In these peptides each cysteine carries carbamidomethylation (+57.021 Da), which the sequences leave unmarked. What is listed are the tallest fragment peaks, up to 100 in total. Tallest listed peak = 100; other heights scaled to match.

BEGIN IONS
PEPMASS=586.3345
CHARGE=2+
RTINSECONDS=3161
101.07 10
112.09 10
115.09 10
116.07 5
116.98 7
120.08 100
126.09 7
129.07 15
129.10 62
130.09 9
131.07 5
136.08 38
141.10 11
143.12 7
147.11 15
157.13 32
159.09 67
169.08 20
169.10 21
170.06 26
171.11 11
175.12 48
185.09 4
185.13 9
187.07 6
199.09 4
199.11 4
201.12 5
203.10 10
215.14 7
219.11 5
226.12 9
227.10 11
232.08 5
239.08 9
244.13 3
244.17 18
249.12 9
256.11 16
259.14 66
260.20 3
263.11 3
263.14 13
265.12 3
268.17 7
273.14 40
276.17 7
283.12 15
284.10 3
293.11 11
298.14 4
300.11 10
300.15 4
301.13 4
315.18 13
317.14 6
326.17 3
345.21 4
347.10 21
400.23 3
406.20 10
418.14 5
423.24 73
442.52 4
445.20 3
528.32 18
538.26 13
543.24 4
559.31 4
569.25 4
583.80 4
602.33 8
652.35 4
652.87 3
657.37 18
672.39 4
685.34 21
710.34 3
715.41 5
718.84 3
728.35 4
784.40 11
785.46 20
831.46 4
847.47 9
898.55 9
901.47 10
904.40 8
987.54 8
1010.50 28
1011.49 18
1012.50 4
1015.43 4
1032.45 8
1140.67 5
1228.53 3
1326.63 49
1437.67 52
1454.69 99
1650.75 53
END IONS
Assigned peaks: 129.10 is y1-H2O; 130.09 is y1-NH3; 147.11 is y1; 157.13 is a2; 185.13 is b2; 244.17 is y2; 300.15 is b3; 345.21 is y3; 559.31 is y5; 672.39 is y6; 987.54 is y9
Interpretation: AIDSILDVTPK
Confidence: fairly high, 90%
Elemental formula: C52H90N12O18
Backbone bonds with an ion: 7 of 10
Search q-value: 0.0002
Measured neutral mass: 1170.654 Da
Order taken from the database: A1-I2, S4-I5, D7-V8
Likely co-fragmented peptide: NWQCRPEVFDFTR, charge 3, m/z 585.61; its peaks: 175.12 is y1; 276.17 is y2; 301.13 is b2; 423.24 is y3; 538.26 is y4; 784.40 is y6; 1010.50 is y8; 1326.63 is y10; 1454.69 is y11

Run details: Conditions of this sample: material: cell pellet. The enzyme used for digestion was trypsin. The instrument was Q Exactive.